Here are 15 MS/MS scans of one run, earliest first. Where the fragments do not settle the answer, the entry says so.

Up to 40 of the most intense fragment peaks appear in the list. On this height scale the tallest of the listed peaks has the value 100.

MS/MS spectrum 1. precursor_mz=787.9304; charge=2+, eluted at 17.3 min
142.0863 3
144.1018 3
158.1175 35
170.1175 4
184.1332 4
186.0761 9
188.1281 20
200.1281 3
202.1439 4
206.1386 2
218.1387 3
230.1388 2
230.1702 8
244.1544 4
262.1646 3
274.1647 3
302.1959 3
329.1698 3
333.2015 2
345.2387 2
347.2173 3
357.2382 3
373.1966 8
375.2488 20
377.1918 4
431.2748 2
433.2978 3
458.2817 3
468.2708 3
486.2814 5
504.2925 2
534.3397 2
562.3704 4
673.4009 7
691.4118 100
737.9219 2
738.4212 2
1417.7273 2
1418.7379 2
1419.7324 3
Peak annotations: 433.2978 y2, 458.2817 b1, 230.1702 whole tag
Best candidate: [TMT6plex]-K[Succinyl]GEGAQNQGK[TMT6plex]
Confidence: outside chance

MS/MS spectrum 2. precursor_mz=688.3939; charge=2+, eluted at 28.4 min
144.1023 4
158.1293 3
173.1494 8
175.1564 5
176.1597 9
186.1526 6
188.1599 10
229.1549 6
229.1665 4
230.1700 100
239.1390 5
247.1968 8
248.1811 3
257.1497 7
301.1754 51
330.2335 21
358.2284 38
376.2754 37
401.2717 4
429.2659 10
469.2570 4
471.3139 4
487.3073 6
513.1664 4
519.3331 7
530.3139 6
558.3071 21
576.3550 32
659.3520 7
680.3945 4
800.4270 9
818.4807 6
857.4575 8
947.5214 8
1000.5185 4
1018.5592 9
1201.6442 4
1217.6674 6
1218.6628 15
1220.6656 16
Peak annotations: 376.2754 y1, 519.3331 y2, 576.3550 y3, 818.4807 y5, 947.5214 y6, 1018.5592 y7, 358.2284 b1, 429.2659 b2, 558.3071 b3, 800.4270 b5, 857.4575 b6, 1000.5185 b7, 330.2335 a1, 401.2717 a2, 530.3139 a3, 230.1700 whole tag
Best candidate: [TMT6plex]-QAEEIGE[Methyl]K[TMT6plex]
Confidence: probable
Calculated mass: 1374.7760 Da
Precursor error: -2.0 ppm

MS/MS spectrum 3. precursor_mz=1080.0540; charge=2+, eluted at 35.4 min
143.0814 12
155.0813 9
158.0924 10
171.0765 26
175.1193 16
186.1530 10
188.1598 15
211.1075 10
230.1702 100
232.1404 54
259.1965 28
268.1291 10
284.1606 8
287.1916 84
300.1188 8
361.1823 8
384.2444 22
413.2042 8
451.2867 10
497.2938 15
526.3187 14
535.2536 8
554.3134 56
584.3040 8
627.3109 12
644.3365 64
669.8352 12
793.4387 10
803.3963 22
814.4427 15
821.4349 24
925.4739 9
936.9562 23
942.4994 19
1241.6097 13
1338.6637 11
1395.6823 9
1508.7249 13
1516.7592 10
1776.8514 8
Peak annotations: 175.1193 y1, 232.1404 y2, 361.1823 y3, 644.3365 y6, 814.4427 y8, 942.4994 y9, 1241.6097 y12, 1338.6637 y13, 669.8352 y13^2+, 1395.6823 y14, 1508.7249 y15, 803.3963 y16^2+, 936.9562 y19^2+, 287.1916 b1, 384.2444 b2, 497.2938 b3, 554.3134 b4, 821.4349 b7, 158.0924 y1-17, 627.3109 y6-17, 925.4739 y9-17, 259.1965 a1, 526.3187 a4, 793.4387 a7, 143.0814 int P[Oxidation]G-28, 155.0813 int GP, 171.0765 int P[Oxidation]G, 211.1075 int PP[Oxidation], 268.1291 int PP[Oxidation]G, 284.1606 int GLP[Oxidation], 300.1188 int P[Oxidation]GE, 413.2042 int P[Oxidation]GIE, 535.2536 int PP[Oxidation]GPP[Oxidation]G, 230.1702 whole tag
Best candidate: [TMT6plex]-GPP[Oxidation]GPP[Oxidation]GPP[Oxidation]GEQGLP[Oxidation]GIEGR
Confidence: favoured

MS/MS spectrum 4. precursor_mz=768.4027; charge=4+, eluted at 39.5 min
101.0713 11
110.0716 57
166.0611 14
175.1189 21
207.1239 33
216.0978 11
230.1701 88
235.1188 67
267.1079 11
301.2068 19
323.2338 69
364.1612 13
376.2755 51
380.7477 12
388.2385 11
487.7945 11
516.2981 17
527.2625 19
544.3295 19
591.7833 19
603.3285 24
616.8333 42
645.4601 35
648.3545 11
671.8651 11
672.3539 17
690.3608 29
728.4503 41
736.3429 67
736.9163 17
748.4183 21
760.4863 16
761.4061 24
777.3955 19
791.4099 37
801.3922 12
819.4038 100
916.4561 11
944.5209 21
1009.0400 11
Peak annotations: 376.2755 y1, 645.4601 y3, 323.2338 y3^2+, 760.4863 y4, 380.7477 y4^2+, 487.7945 y6^2+, 736.9163 y10^2+, 944.5209 y14^2+, 1009.0400 y15^2+, 301.2068 b1, 388.2385 b2, 516.2981 b3, 603.3285 b4, 690.3608 b5, 819.4038 b6, 916.4561 b7, 527.2625 b8^2+, 591.7833 b9^2+, 671.8651 y9-17^2+, 672.3539 b5-18, 801.3922 b6-18, 791.4099 a6, 207.1239 int PH-28, 216.0978 int SQ, 235.1188 int PH, 267.1079 int HE, 364.1612 int EPH, 101.0713 imm Q, 110.0716 imm H, 230.1701 whole tag
Best candidate: [TMT6plex]-ASQSSEPHESSQLLQQEVDDLRK[TMT6plex] as its M+1 isotope
Confidence: secure
Calculated mass: 3068.5780 Da

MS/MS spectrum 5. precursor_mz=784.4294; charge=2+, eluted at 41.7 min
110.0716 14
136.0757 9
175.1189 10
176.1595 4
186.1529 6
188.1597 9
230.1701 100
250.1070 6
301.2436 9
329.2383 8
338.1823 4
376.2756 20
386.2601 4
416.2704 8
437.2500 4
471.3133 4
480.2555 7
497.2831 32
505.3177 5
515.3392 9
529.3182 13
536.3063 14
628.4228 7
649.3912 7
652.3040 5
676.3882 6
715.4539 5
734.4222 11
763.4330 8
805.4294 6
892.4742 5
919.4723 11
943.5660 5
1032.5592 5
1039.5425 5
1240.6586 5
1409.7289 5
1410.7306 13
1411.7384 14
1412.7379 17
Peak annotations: 376.2756 y1, 536.3063 y2, 649.3912 y3, 763.4330 y4, 892.4742 y5, 1039.5425 y6, 529.3182 b2, 676.3882 b3, 805.4294 b4, 919.4723 b5, 1032.5592 b6, 230.1701 whole tag
Best candidate: [TMT6plex]-AK[Succinyl]FENLC[Carbamidomethyl]K[TMT6plex]
Confidence: probable
Calculated mass: 1566.8482 Da
Precursor error: -2.5 ppm

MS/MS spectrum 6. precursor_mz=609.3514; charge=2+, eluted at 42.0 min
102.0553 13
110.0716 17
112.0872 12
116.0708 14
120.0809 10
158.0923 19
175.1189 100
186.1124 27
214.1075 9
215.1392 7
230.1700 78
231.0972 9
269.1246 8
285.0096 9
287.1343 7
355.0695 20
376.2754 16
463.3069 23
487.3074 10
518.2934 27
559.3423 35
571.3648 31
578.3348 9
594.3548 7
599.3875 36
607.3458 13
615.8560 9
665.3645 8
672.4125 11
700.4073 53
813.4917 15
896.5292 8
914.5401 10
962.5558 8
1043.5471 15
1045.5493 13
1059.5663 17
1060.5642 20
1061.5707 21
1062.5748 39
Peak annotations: 175.1189 y1, 518.2934 y4, 571.3648 b2, 700.4073 b3, 813.4917 b4, 914.5401 b5, 158.0923 y1-17, 287.1343 y2-17, 896.5292 b5-18, 672.4125 a3, 102.0553 imm E, 112.0872 imm R-17, 230.1700 whole tag
Best candidate: [TMT6plex]-IK[Succinyl]ELTER
Confidence: probable
Calculated mass: 1216.6866 Da
Precursor error: +1.3 ppm

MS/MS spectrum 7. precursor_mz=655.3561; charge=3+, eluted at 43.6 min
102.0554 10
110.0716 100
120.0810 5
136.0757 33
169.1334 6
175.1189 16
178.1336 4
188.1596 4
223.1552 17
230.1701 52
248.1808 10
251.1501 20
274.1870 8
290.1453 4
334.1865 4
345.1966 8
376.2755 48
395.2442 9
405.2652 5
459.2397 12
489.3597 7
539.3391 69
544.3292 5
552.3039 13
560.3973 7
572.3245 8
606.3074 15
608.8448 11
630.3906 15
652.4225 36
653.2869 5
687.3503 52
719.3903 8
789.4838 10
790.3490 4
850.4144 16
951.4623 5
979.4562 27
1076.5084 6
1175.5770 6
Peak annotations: 376.2755 y1, 539.3391 y2, 652.4225 y3, 789.4838 y4, 395.2442 y4^2+, 345.1966 b1, 459.2397 b2, 572.3245 b3, 687.3503 b4, 850.4144 b5, 979.4562 b6, 1076.5084 b7, 1175.5770 b8, 544.3292 a3, 951.4623 a6, 223.1552 int HL-28, 251.1501 int HL, 334.1865 int PVH, 102.0554 imm E, 110.0716 imm H, 136.0757 imm Y, 230.1701 whole tag
Best candidate: [TMT6plex]-N[Deamidated]NIDYEPVHLYK[TMT6plex]
Confidence: probable
Calculated mass: 1963.0457 Da
Precursor error: +0.4 ppm

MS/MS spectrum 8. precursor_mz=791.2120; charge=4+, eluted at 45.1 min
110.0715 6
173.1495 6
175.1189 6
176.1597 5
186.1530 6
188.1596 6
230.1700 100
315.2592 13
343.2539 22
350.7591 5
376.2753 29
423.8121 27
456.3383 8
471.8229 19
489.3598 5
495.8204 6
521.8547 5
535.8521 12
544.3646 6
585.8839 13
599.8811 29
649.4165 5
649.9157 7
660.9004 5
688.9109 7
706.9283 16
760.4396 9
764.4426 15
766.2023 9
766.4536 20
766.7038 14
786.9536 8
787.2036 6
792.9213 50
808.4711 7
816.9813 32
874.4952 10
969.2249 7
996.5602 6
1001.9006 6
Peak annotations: 376.2753 y1, 495.8204 y4^2+, 688.9109 y8^2+, 760.4396 y9^2+, 816.9813 y10^2+, 874.4952 y11^2+, 808.4711 y10-17^2+, 786.9536 parent-17^4+, 230.1700 whole tag, 787.2036 parent-17^4+ M+1
Best candidate: [TMT6plex]-TK[TMT6plex]LE[Methyl]QQVDDLE[Methyl]GSLEQEK[TMT6plex]K[TMT6plex]
Confidence: outside chance
Not ruled out: [TMT6plex]-TK[TMT6plex]LEQQVD[Methyl]DLE[Methyl]GSLEQEK[TMT6plex]K[TMT6plex] [outside chance]
Positional isomers that this scan does not fully resolve.

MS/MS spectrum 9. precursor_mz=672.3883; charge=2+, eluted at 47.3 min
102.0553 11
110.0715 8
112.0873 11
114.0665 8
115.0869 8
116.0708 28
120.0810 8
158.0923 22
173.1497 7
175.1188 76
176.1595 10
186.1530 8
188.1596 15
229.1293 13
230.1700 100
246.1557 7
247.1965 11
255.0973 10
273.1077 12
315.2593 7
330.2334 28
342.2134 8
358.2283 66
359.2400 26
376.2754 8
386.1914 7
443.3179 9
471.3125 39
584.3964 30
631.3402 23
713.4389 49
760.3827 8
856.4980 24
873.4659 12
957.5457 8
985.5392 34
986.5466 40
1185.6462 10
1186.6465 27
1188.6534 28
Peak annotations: 175.1188 y1, 246.1557 y2, 359.2400 y3, 631.3402 y5, 760.3827 y6, 873.4659 y7, 986.5466 y8, 358.2283 b1, 471.3125 b2, 584.3964 b3, 713.4389 b4, 856.4980 b5, 985.5392 b6, 158.0923 y1-17, 229.1293 y2-17, 342.2134 y3-17, 330.2334 a1, 443.3179 a2, 957.5457 a6, 255.0973 int EE[Methyl]-18, 273.1077 int EE[Methyl], 386.1914 int LEE[Methyl], 102.0553 imm E, 112.0873 imm R-17, 230.1700 whole tag
Best candidate: [TMT6plex]-QLLEE[Methyl]ELAR
Confidence: probable
Calculated mass: 1342.7659 Da
Precursor error: -2.9 ppm

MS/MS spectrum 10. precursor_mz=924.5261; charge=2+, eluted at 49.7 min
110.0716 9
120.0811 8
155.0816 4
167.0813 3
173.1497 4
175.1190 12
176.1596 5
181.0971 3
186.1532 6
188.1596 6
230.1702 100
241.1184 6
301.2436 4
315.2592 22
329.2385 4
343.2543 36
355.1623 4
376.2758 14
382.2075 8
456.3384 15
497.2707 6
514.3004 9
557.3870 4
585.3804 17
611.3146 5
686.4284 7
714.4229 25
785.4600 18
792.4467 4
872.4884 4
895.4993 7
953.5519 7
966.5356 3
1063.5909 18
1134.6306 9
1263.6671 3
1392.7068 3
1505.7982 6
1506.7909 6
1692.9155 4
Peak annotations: 175.1190 y1, 514.3004 y4, 895.4993 y8, 966.5356 y9, 1063.5909 y10, 1134.6306 y11, 1263.6671 y12, 1392.7068 y13, 1505.7982 y14, 343.2543 b1, 456.3384 b2, 585.3804 b3, 714.4229 b4, 785.4600 b5, 953.5519 b7, 497.2707 y4-17, 611.3146 y5-17, 315.2592 a1, 557.3870 a3, 686.4284 a4, 155.0816 int PG, 241.1184 int PE[Methyl], 355.1623 int NPE[Methyl], 382.2075 int PGIN, 230.1702 whole tag, 1506.7909 y14 M+1
Best candidate: [TMT6plex]-IIEEAPAPGINPE[Methyl]VR
Confidence: probable
Calculated mass: 1847.0356 Da
Precursor error: +1.1 ppm

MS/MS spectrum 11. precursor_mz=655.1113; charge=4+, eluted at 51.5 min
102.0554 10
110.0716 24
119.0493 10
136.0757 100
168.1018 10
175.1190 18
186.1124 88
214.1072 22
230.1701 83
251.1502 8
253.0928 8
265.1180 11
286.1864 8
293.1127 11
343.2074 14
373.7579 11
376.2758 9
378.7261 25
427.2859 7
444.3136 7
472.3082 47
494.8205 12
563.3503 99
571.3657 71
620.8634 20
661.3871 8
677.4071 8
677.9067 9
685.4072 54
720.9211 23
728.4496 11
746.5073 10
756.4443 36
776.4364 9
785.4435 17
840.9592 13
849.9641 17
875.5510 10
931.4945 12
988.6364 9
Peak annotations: 175.1190 y1, 746.5073 y4, 373.7579 y4^2+, 875.5510 y5, 988.6364 y6, 494.8205 y6^2+, 563.3503 y7^2+, 620.8634 y8^2+, 677.4071 y9^2+, 720.9211 y10^2+, 785.4435 y11^2+, 849.9641 y12^2+, 931.4945 y13^2+, 571.3657 b2, 286.1864 b2^2+, 685.4072 b3, 343.2074 b3^2+, 756.4443 b4, 378.7261 b4^2+, 776.4364 y11-18^2+, 840.9592 y12-18^2+, 728.4496 a4, 251.1502 int HL, 253.0928 int DH, 265.1180 int YE-28, 293.1127 int YE, 102.0554 imm E, 110.0716 imm H, 136.0757 imm Y, 230.1701 whole tag, 677.9067 y9^2+ M+1
Best candidate: [TMT6plex]-IK[Succinyl]NAYEESLDHLETLK[TMT6plex]R
Confidence: probable
Calculated mass: 2616.4165 Da
Precursor error: -0.1 ppm

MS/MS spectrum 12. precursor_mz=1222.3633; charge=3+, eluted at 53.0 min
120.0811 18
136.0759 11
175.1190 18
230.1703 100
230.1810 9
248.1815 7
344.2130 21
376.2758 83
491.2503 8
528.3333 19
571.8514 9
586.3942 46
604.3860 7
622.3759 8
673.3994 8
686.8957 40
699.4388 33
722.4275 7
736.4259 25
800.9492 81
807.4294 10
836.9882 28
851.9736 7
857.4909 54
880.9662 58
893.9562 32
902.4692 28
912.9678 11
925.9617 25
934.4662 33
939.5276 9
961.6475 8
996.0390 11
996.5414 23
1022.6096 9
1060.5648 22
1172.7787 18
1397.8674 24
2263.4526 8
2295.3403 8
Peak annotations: 376.2758 y1, 604.3860 y3, 961.6475 y4, 586.3942 y6^2+, 1397.8674 y8, 699.4388 y8^2+, 344.2130 b1, 528.3333 b3, 571.8514 b6^2+, 622.3759 b7^2+, 686.8957 b8^2+, 736.4259 b9^2+, 800.9492 b10^2+, 857.4909 b11^2+, 996.0390 b13^2+, 1060.5648 b14^2+, 120.0811 imm F, 136.0759 imm Y, 230.1703 whole tag, 996.5414 b13^2+ M+1
Best candidate: [TMT6plex]-NALK[TMT6plex]QETEVELYNEFPEPIK[TMT6plex]LDK[TMT6plex] as its M+1 isotope
Confidence: secure
Calculated mass: 3663.0583 Da

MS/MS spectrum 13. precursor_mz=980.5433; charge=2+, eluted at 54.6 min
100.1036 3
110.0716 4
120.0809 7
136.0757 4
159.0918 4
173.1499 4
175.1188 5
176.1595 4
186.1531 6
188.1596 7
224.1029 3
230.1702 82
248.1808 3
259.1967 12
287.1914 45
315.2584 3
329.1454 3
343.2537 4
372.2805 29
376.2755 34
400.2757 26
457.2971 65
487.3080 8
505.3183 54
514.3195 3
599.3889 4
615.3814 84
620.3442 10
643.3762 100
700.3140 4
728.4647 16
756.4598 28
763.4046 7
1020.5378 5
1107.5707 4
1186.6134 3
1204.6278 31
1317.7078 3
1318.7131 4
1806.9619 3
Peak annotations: 376.2755 y1, 505.3183 y2, 620.3442 y3, 763.4046 y4, 1020.5378 y7, 1107.5707 y8, 1204.6278 y9, 1317.7078 y10, 287.1914 b1, 400.2757 b2, 457.2971 b3, 643.3762 b4, 756.4598 b5, 487.3080 y2-18, 1186.6134 y9-18, 259.1967 a1, 372.2805 a2, 615.3814 a4, 728.4647 a5, 329.1454 int PSGS, 159.0918 imm W, 230.1702 whole tag, 1318.7131 y10 M+1
Best candidate: [TMT6plex]-GIGWIPSGSLE[Methyl]DEK[TMT6plex]
Confidence: probable
Calculated mass: 1959.0719 Da
Precursor error: +0.1 ppm

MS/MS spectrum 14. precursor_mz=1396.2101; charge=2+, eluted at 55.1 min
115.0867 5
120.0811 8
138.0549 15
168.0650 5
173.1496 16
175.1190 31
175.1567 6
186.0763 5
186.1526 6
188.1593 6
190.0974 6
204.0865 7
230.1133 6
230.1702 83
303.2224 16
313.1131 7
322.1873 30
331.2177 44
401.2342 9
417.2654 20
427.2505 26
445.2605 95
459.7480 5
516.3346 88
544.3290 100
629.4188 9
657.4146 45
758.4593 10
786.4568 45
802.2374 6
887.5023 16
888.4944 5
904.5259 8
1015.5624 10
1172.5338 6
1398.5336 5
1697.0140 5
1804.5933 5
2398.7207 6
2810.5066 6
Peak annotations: 175.1190 y1, 322.1873 y2, 1172.5338 y9, 331.2177 b1, 445.2605 b2, 544.3290 b3, 657.4146 b4, 786.4568 b5, 887.5023 b6, 1015.5624 b7, 427.2505 b2-18, 303.2224 a1, 417.2654 a2, 516.3346 a3, 629.4188 a4, 758.4593 a5, 230.1133 int TQ, 120.0811 imm F, 230.1702 whole tag
Best candidate: [TMT6plex]-TNVIETQFTVSGLTQNSQYEFR
Confidence: probable
Calculated mass: 2790.4027 Da
Precursor error: +1.0 ppm

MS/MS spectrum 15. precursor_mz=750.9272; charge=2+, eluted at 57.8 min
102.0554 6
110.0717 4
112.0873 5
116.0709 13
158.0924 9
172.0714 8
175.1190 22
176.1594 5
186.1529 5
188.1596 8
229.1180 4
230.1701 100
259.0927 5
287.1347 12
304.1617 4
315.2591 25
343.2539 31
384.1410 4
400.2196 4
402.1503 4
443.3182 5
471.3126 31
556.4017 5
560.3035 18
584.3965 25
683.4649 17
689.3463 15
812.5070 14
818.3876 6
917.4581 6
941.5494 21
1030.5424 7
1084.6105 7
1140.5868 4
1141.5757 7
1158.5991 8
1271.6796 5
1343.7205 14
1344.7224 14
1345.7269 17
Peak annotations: -
Best candidate: no peptide assigned

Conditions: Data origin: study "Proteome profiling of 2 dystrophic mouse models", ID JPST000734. organism=Mus musculus. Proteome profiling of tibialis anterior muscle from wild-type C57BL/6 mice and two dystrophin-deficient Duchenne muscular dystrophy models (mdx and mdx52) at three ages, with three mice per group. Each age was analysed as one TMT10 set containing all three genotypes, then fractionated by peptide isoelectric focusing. Digestion of the proteins employed trypsin. MS instrument: Q Exactive | fragmentation: HCD.